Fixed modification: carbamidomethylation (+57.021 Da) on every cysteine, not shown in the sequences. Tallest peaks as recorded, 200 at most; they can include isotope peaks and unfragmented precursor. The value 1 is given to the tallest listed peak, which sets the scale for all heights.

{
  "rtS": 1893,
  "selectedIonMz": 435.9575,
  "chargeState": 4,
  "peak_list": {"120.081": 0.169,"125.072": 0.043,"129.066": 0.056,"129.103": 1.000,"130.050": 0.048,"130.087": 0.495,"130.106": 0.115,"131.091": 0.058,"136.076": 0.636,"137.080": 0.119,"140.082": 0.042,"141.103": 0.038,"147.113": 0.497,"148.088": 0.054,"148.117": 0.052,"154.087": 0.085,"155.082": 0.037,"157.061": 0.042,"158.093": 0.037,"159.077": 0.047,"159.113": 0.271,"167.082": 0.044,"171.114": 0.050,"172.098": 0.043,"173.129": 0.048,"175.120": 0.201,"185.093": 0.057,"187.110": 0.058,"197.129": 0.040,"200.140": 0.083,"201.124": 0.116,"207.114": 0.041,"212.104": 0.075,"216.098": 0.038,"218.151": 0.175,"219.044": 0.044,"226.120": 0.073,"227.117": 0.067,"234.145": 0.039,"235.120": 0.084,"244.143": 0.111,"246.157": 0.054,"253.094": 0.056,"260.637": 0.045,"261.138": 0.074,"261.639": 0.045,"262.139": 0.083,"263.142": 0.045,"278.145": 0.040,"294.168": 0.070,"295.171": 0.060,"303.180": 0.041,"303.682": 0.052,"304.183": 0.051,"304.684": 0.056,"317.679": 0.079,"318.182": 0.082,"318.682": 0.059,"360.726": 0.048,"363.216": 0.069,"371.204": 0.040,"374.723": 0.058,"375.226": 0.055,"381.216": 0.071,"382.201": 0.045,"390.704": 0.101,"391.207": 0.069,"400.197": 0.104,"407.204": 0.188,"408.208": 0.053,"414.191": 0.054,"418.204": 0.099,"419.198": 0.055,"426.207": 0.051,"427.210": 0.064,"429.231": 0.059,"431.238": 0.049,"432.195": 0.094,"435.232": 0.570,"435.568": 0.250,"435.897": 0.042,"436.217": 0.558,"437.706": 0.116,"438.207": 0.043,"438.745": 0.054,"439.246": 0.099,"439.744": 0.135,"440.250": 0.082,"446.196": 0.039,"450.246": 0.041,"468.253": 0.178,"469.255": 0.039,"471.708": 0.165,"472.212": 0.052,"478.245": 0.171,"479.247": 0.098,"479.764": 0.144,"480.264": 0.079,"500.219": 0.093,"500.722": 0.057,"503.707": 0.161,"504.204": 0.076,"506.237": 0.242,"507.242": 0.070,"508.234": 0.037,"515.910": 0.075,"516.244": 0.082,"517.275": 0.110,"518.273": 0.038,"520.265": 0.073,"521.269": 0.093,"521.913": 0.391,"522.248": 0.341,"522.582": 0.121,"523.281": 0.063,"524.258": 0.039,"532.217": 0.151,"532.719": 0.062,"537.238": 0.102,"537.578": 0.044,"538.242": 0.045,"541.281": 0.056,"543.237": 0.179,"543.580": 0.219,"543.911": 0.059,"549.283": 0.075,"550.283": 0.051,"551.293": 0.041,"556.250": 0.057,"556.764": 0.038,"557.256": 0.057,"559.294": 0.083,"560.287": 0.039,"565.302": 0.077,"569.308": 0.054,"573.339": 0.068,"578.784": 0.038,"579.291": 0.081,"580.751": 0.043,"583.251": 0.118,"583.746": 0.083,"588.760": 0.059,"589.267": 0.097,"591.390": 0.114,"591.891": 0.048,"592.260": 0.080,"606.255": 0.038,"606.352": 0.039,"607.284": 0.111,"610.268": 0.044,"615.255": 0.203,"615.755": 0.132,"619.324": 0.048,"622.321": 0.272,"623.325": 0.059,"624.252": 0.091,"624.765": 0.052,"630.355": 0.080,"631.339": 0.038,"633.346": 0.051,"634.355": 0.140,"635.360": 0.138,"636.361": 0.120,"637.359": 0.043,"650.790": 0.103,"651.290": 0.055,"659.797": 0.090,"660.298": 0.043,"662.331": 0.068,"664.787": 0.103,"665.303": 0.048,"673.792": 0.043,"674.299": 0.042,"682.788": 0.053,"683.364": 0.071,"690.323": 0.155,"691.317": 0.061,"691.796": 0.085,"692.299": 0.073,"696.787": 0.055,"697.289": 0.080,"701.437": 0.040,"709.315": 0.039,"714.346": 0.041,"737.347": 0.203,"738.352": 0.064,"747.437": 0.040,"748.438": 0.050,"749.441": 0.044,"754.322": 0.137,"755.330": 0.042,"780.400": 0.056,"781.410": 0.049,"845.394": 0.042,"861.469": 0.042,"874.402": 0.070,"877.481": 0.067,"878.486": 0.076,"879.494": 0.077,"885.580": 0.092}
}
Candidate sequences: {"ISRFDTM[Oxidation]HDGPSYAK": 0.99}
PTMs: oxidation on M7
Calculated monoisotopic mass: 1739.7937 Da
Precursor error: +4.1 ppm
Explained intensity: 28%
Backbone bonds with an ion: 11 of 14
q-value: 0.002
Organism: Mus musculus
Residues whose order the peaks leave open: R3-D5, T6-M7
Fragment annotation: y1-H2O (129.103); Y immonium (136.076); y1 (147.113); y1-NH3 (130.087); y6 (622.321); int(SRFD) (506.237); y7 (737.347); y14+++ (543.237); y4 (468.253); y2 (218.151); F immonium (120.081); Y immonium isotope (137.080); b2 (201.124); y8++ (437.706); y1-H2O isotope (130.106); y2-H2O (200.140); y5 (565.302); y3 (381.216); y8 (874.402); int(SRFD) isotope (507.242); int(SRF) (391.207); y7 isotope (738.352); b10++ (588.760); y6 isotope (623.325); y1-NH3 isotope (131.091); y1 isotope (148.117); b5 (619.324); a2 (173.129); y11-H2O++ (610.268); y8++ isotope (438.207); y4 isotope (469.255)

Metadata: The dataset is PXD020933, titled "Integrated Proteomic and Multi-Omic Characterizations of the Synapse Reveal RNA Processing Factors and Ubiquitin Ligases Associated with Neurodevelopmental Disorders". The study covers Homo sapiens and Mus musculus. Recorded for this sample: material: cortex; genotype: wild type; treatment: immunoprecipitation with anti-CUL3; time: adult; extract: immunoprecipitate. Proteolytic enzyme: trypsin. Fragmentation was carried out by HCD, with Q Exactive as the instrument.